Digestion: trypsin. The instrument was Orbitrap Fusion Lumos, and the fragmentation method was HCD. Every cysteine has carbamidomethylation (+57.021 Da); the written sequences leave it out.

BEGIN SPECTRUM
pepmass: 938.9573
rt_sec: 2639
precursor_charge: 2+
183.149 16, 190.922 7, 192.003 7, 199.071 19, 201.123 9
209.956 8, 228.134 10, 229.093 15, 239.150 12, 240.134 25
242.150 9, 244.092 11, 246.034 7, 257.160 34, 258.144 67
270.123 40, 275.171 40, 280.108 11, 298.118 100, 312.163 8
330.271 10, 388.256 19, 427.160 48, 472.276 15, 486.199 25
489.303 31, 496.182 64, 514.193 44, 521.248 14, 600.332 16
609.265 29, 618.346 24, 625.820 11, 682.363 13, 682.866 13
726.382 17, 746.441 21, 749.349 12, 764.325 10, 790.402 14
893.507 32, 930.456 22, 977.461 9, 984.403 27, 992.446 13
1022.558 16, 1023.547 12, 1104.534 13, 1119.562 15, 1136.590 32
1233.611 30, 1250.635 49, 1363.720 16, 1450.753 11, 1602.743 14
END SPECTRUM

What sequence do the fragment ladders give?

The precursor sits at m/z 938.9573 with charge 2+, so the neutral mass is 1875.900 Da.

y ions: C-terminus first, starting mass water plus a proton (19.018):
y2 275.171: +256.153 = a mass that would fit K + Q
y3 388.256: +113.085 = L/I
y4 489.303: +101.047 = T
y5 618.346: +129.043 = E
y6 746.441: +128.095 = K
y7 893.507: +147.066 = F
y8 1022.558: +129.051 = E
y9 1136.590: +114.032 = N
y10 1250.635: +114.045 = N
y11 1363.720: +113.085 = L/I
y12 1450.753: +87.033 = S
What remains between the final y ion and the whole peptide (MH+)? 426.15 = a stretch that the mass alone does not identify

The b series goes from the N-terminus, and its starting value is a proton (1.007):
b 298.118: +297.111 = a stretch that the mass alone does not identify
b 427.160: +129.042 = E
b 514.193: +87.033 = S
b 984.403: +470.210 = a stretch that the mass alone does not identify
b 1602.743: +618.340 = a stretch that the mass alone does not identify
Delta mass, final b ion to full peptide (MH+ minus water): 256.15 = a mass that would fit K + Q

Combined: <gap 297.111>ESLNNEFKETL<gap 256.153>. These steps give only the mass of each gap. L = Leu or Ile.

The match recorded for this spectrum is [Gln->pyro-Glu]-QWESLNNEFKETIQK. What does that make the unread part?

297.111 Da is [Gln->pyro-Glu]-QW, whose residues add up to 297.111.
256.153 Da is QK, whose residues add up to 256.154.
Peptide mass: 1875.900 Da (calculated).

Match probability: 0.99
What each peak is: y2 275.17, y3 388.26, y4 489.30, y5 618.35, y6 746.44, y7 893.51, y8 1022.56, y9 1136.59, y10 1250.64, y10 2+ 625.82, y11 1363.72, y11 2+ 682.36, y12 1450.75, y13 2+ 790.40, b2 298.12, b3 427.16, b4 514.19, b8 984.40, b13 1602.74, y2-H2O 257.16, y2-NH3 258.14, y4-NH3 472.28, y5-H2O 600.33, y9-NH3 1119.56, y10-NH3 1233.61, b2-H2O 280.11, b4-H2O 496.18, b5-H2O 609.27, a2 270.12, a4 486.20, internal SL 201.12, internal LN 228.13, internal NN 229.09, internal IQ 242.15, internal NE 244.09, y11 2+ M+1 682.87